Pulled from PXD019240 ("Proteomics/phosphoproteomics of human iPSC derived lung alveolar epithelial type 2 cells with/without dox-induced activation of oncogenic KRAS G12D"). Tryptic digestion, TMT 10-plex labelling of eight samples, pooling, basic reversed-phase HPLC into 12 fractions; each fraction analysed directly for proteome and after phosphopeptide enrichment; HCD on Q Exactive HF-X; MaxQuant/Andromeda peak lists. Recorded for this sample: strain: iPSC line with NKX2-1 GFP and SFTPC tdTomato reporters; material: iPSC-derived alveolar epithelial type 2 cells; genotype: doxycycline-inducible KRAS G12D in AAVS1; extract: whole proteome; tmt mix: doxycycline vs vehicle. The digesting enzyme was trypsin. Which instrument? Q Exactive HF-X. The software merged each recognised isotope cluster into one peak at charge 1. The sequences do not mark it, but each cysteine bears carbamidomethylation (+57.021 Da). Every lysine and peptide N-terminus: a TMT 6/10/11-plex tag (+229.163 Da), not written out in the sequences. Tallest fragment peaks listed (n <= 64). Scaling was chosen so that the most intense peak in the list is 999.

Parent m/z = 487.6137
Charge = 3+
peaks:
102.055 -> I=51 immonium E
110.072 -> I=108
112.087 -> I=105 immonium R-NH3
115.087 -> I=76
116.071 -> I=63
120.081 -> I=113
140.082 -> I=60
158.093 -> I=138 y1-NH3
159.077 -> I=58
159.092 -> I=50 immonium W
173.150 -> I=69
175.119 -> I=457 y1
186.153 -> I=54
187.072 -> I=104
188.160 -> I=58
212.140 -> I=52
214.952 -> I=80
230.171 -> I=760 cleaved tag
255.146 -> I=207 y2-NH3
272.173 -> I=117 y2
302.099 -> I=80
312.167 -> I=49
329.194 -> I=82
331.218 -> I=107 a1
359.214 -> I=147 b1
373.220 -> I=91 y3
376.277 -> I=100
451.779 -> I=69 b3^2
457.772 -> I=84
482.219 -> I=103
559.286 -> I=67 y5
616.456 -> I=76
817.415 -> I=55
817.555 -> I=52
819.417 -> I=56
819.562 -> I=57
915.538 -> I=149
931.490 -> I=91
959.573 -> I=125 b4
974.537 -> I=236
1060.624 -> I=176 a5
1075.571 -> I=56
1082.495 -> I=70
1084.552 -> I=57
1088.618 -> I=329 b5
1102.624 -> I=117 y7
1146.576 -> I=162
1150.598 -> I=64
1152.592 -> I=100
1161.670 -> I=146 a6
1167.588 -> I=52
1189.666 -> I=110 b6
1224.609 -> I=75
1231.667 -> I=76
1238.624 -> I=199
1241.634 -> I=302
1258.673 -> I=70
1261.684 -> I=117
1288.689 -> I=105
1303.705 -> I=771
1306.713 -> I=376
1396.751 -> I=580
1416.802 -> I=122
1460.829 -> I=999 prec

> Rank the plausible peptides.
EWKGETPR (0.99)

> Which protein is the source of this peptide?
Inactive ubiquitin thioesterase OTULINL (OTULINL, Q9NUU6), residues 103 to 110.

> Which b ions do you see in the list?
b1, b3, b4, b5 and b6.